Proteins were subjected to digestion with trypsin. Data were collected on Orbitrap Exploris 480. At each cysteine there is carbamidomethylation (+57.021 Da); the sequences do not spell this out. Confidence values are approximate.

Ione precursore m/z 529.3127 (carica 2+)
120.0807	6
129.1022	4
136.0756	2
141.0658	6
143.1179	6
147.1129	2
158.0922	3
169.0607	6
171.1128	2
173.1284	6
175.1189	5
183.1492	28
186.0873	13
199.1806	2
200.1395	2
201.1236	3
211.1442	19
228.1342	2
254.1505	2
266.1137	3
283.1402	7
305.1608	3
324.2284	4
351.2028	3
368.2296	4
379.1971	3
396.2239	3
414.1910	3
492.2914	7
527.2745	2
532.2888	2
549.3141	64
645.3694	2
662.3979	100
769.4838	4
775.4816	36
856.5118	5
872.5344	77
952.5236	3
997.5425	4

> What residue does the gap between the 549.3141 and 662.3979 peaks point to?
gap=113.0838; residue=leucine or isoleucine (L/I); residue mass=113.0841

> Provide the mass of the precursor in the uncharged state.
1056.611 Da. Working: subtract the proton mass 1.00728 from the m/z, then multiply by 2.

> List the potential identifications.
ANPLLGGIFR (0.99)

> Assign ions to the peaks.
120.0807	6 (F immonium)
129.1022	4 (?)
136.0756	2 (?)
141.0658	6 (?)
143.1179	6 (int. LG-CO)
147.1129	2 (?)
158.0922	3 (a2)
169.0607	6 (b2-NH3)
171.1128	2 (int. LG)
173.1284	6 (?)
175.1189	5 (y1)
183.1492	28 (int. PL-CO)
186.0873	13 (b2)
199.1806	2 (?)
200.1395	2 (?)
201.1236	3 (?)
211.1442	19 (int. PL)
228.1342	2 (int. LGG)
254.1505	2 (?)
266.1137	3 (b3-NH3)
283.1402	7 (b3)
305.1608	3 (y2-NH3)
324.2284	4 (int. PLL)
351.2028	3 (?)
368.2296	4 (a4)
379.1971	3 (b4-NH3)
396.2239	3 (b4)
414.1910	3 (?)
492.2914	7 (y4)
527.2745	2 (?)
532.2888	2 (y5-NH3)
549.3141	64 (y5)
645.3694	2 (y6-NH3)
662.3979	100 (y6)
769.4838	4 (?)
775.4816	36 (y7)
856.5118	5 (?)
872.5344	77 (y8)
952.5236	3 (?)
997.5425	4 (?)

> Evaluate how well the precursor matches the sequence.
m/z (calc) = 529.3113; error = +2.7 ppm.

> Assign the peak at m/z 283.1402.
At m/z 283.1402 the ion is b3, which denotes the first 3 residues (ANP), charge 1+.